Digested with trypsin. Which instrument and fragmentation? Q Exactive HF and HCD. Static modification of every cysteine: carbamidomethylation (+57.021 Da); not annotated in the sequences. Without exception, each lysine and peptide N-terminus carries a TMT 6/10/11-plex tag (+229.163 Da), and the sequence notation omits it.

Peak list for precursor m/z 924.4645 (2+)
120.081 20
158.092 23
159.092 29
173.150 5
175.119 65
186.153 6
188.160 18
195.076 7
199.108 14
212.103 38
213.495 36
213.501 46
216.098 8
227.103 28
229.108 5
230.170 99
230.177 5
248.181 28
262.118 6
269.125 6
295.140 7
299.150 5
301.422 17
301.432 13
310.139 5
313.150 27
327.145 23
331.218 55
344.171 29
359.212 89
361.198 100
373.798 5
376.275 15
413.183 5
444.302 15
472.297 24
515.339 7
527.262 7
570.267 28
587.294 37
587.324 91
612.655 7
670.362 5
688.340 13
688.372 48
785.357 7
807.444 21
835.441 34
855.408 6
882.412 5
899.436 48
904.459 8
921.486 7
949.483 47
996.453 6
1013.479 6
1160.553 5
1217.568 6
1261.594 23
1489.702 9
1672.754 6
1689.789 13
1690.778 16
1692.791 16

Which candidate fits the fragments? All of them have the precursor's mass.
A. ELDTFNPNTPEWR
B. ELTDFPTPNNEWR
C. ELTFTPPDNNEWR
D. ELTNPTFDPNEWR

Candidate A.

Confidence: very high, 99%
Fragment assignments: [(361.198, "y(2)"), (230.170, "tag ion"), (587.324, "b(3)"), (359.212, "b(1)"), (175.119, "y(1)"), (331.218, "a(1)"), (688.372, "b(4)"), (899.436, "y(7)"), (949.483, "b(6)"), (212.103, "int(NP)"), (587.294, "y(4)"), (835.441, "b(5)"), (159.092, "immonium W"), (344.171, "y(2)-NH3"), (227.103, "int(PE)"), (570.267, "y(4)-NH3"), (313.150, "int(PNT)"), (472.297, "b(2)"), (158.092, "y(1)-NH3"), (1261.594, "y(10)"), (807.444, "a(5)"), (120.081, "immonium F"), (444.302, "a(2)"), (199.108, "int(TP)"), (688.340, "y(5)"), (1489.702, "y(12)"), (216.098, "int(NT)"), (921.486, "a(6)"), (785.357, "y(6)-NH3"), (295.140, "int(PNT-H2O)"), (996.453, "y(8)-NH3"), (1013.479, "y(8)"), (262.118, "int(FN)"), (413.183, "int(PEW)"), (882.412, "y(7)-NH3"), (1160.553, "y(9)"), (670.362, "b(4)-H2O")]